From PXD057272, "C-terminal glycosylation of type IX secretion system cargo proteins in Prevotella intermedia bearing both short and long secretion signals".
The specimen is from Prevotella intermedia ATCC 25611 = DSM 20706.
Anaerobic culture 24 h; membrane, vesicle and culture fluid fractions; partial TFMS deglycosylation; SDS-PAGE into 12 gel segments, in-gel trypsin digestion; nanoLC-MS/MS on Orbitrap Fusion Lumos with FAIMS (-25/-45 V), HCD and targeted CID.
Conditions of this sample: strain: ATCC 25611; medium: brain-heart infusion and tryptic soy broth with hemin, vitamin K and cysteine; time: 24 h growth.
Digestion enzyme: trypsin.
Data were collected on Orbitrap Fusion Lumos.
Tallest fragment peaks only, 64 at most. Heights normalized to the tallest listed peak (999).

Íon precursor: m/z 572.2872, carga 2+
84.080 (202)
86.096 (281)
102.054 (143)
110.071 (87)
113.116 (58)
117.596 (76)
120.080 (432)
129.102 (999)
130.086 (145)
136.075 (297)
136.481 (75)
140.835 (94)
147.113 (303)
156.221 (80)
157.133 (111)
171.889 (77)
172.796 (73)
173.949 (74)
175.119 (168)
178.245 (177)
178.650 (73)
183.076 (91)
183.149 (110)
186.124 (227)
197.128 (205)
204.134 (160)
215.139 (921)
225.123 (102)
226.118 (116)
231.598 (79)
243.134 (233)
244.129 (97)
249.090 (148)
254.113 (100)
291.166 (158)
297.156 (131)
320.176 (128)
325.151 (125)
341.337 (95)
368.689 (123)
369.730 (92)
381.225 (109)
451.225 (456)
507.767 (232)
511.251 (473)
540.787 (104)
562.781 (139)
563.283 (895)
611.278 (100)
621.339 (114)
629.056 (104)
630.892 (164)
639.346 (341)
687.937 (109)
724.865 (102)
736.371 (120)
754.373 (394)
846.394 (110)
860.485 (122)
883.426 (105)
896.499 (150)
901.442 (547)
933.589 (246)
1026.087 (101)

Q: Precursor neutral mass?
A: 1142.560 Da, calculated as (m/z − 1.00728) × 2.

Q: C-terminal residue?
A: Lysine (K).

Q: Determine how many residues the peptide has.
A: It contains 10 residues.

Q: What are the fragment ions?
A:
84.080  Imm-K-NH3
86.096  Imm-L/I
102.054  a1
120.080  Imm-F
129.102  y1-H2O
130.086  y1-NH3
136.075  Imm-Y
147.113  y1
186.124  y2-H2O
204.134  y2
215.139  a2
225.123  b2-H2O
243.134  b2
244.129  internal-DK
291.166  y3
320.176  y6 2+
368.689  y7-H2O 2+
451.225  y8 2+
507.767  y9 2+
511.251  y5
563.283  precursor-H2O 2+
621.339  y6-H2O
639.346  y6
754.373  y7
883.426  y8-H2O
901.442  y8

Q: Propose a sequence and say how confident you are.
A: ELFDKGYSGK [confident]